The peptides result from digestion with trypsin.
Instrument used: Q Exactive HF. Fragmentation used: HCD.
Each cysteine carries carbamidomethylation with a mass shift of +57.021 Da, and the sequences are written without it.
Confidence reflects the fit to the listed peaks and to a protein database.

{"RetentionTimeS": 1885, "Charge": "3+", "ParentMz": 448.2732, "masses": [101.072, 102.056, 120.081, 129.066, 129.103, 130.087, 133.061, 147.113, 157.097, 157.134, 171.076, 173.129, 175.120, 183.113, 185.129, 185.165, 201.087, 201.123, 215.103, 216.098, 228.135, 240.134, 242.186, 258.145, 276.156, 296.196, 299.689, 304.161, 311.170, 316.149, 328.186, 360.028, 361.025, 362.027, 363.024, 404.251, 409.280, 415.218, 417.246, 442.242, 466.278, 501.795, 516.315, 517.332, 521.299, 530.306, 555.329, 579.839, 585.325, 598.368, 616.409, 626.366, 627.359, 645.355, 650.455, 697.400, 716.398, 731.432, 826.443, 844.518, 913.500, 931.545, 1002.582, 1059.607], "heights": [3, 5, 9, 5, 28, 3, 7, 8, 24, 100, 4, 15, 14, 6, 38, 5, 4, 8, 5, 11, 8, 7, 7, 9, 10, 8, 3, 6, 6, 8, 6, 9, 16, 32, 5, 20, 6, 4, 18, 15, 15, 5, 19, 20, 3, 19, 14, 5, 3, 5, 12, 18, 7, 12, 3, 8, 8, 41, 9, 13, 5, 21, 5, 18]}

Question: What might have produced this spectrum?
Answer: AIVGASLDVIKEK [0.90]

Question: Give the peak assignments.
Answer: {"internal-GA-CO": 101.07, "immonium E": 102.06, "internal-GA": 129.07, "y1-H2O": 129.10, "y1-NH3": 130.09, "y1": 147.11, "internal-VG": 157.10, "a2": 157.13, "internal-SL-CO": 173.13, "internal-SL-H2O": 183.11, "b2": 185.13, "internal-SL": 201.12, "internal-DV": 215.10, "internal-GAS": 216.10, "internal-VGA": 228.14, "internal-IK": 242.19, "y2-H2O": 258.15, "y2": 276.16, "internal-SLD": 316.15, "internal-LDV": 328.19, "y3": 404.25, "internal-SLDV": 415.22, "y8++": 466.28, "y9++": 501.80, "y4": 517.33, "y10-H2O++": 521.30, "y10++": 530.31, "y11++": 579.84, "y5": 616.41, "y6": 731.43, "y7": 844.52, "y8": 931.55, "y9": 1002.58, "y10": 1059.61}

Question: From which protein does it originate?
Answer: Large ribosomal subunit protein eL24-related N-terminal domain-containing protein (BJF96_g8782, A0AA44WEY4), residues 99 to 111; it is shared, with other genes numbering 1.